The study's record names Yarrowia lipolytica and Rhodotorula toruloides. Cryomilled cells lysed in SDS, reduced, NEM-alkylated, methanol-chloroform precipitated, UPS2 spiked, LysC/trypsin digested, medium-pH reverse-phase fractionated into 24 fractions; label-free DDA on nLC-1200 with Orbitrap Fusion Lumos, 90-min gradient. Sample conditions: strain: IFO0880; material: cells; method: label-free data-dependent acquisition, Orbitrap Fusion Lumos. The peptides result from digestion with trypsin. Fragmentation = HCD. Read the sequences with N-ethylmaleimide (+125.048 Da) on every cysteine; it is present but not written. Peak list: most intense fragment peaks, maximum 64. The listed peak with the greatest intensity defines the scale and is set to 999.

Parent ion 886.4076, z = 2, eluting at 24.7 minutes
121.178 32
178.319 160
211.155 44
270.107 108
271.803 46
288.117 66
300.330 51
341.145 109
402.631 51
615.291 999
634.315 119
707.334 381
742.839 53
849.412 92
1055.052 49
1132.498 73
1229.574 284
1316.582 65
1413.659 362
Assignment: ADTAPSPPADSQPSTSSR
Certainty: 0.90
Mods: none
Elemental formula: C71H114N22O31
Theoretical neutral mass: 1770.8020 Da
Precursor mass error: -0.8 ppm
Matched intensity: 80%
Bond coverage: 5 of 17
Neutral mass: 1770.801 Da
Termini: one end was not made by the enzyme
Explained peaks: [(270.11, "b3-H2O"), (288.12, "b3"), (341.15, "b4-H2O"), (615.29, "y12²⁺"), (634.32, "y6"), (707.33, "y14²⁺"), (849.41, "y8"), (1229.57, "y12"), (1413.66, "y14")]